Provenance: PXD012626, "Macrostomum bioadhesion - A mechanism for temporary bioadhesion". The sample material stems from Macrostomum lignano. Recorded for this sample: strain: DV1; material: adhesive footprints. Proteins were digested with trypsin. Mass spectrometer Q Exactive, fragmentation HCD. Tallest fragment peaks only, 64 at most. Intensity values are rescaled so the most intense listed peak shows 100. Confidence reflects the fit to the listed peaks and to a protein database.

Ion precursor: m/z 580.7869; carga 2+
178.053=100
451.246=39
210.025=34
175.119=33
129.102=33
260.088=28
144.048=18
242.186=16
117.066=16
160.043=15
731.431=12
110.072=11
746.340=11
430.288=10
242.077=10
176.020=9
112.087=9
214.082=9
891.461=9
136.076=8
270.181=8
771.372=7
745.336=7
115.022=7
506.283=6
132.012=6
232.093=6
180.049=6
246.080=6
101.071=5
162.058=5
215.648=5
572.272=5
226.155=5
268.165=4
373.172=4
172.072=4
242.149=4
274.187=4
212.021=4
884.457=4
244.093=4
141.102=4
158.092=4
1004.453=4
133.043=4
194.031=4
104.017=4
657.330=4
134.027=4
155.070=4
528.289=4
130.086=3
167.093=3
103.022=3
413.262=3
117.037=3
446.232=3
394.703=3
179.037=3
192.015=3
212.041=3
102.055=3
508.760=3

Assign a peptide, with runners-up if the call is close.
[+57.0215]-SDLNEDVRR (strong, 85%)

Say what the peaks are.
102.055  immonium E
112.087  immonium R-NH3
117.066  a1
158.092  y1-NH3
175.119  y1
232.093  a2
242.077  b2-H2O
260.088  b2
373.172  b3
394.703  y6++
413.262  y3-NH3
430.288  y3
451.246  y7++
508.760  y8++
528.289  y4-NH3
572.272  precursor-NH3++
657.330  y5-NH3
771.372  y6-NH3
884.457  y7-NH3

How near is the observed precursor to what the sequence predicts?
Referenced to the computed m/z of 580.7864, the error is +0.9 ppm.

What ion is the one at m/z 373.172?
Identity of m/z 373.172: b3 - the first 3 residues (SDL), charge 1+.